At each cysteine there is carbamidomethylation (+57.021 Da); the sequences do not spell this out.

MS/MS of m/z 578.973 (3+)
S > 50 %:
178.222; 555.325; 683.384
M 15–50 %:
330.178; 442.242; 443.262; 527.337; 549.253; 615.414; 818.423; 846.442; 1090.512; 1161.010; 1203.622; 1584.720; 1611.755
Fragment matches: 442.242 -> b4, 555.325 -> b5 +I, 683.384 -> b6 +Q, 846.442 -> b7 +Y, 1090.512 -> b9 +ED, 1203.622 -> b10 +I, 330.178 -> internal SK(gg), 443.262 -> internal ISK(gg)
Putative peptide: RVEGIQYEDISK(gg)LA (confidence 90%)
Modified residues: a diglycine remnant of ubiquitin on K12 | Calculated monoisotopic mass: 1733.8948 Da | Explained intensity: 61% | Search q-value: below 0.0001 | From protein: DNA/RNA-binding protein KIN17 (KIN, O60870) | Protein positions: 380-393 | Taxon: Homo sapiens

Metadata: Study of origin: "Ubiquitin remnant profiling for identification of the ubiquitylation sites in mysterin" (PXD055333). The sample comes from Homo sapiens. Experimental condition: strain: HEK293T; material: cells; genotype: mysterin RING finger mutant (H4014N) overexpression; extract: K-ε-GG ubiquitin remnant peptide enrichment. For digestion, trypsin was used. The instrument in this experiment was Orbitrap Fusion Lumos; ions were fragmented by HCD.